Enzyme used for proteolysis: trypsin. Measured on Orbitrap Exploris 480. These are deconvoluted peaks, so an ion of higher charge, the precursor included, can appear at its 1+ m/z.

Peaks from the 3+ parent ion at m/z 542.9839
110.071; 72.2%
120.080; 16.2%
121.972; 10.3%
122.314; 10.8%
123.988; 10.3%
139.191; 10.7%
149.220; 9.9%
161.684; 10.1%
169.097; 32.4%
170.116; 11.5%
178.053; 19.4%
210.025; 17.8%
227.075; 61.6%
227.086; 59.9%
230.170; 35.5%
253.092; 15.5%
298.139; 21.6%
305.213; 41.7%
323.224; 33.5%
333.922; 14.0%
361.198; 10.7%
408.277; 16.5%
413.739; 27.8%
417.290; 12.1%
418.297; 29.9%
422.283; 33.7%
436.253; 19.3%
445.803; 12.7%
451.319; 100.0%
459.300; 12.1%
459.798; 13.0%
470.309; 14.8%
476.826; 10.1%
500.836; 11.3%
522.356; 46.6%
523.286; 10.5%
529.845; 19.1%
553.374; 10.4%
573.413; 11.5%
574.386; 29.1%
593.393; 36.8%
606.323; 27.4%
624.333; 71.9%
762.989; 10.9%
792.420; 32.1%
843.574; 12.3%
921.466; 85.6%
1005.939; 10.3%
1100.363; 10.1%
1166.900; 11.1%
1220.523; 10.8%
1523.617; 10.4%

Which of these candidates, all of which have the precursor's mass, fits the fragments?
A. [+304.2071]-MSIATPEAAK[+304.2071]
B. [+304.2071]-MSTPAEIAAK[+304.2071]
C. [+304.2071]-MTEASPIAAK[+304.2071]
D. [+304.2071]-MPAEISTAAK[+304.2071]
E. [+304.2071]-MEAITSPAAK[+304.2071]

B, that is, [+304.2071]-MSTPAEIAAK[+304.2071].

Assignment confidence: confident, 99%
Fragment ions: 298.14 is internal-PAE | 305.21 is intact tag | 436.25 is b(1) | 451.32 is y(1) | 522.36 is y(2) | 523.29 is b(2) | 593.39 is y(3) | 606.32 is b(3)-H2O | 624.33 is b(3) | 792.42 is b(5) | 921.47 is b(6)